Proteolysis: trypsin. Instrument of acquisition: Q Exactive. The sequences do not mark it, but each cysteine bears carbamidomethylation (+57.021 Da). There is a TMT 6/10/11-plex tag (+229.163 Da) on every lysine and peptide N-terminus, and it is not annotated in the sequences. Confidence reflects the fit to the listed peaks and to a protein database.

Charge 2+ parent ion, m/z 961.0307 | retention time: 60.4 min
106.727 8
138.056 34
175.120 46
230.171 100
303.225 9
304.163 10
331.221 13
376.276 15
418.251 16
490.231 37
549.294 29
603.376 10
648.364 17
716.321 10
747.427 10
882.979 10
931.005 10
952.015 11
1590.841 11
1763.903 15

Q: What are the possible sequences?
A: {"TSMVVTKPEGEER": "99%"}

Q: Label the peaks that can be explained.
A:
* 230.171 = cleaved tag
* 175.120 = y1
* 490.231 = y4
* 549.294 = b3
* 648.364 = b4
* 418.251 = b2
* 331.221 = b1
* 952.015 = precursor-H2O++
* 1590.841 = y12
* 716.321 = y6
* 304.163 = y2
* 747.427 = b5
* 603.376 = b7++
* 303.225 = a1

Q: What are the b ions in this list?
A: b1, b2, b3, b4, b5 and b7.

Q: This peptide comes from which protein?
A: Inter-alpha-trypsin inhibitor heavy chain 4 (ITIH4, A0ABI7XZM6), residues 643 to 655.

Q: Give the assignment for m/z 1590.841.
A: The signal at m/z 1590.841 corresponds to y12, namely the last 12 residues (SMVVTKPEGEER), charge 1+.

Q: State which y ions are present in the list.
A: y1, y2, y4, y6 and y12.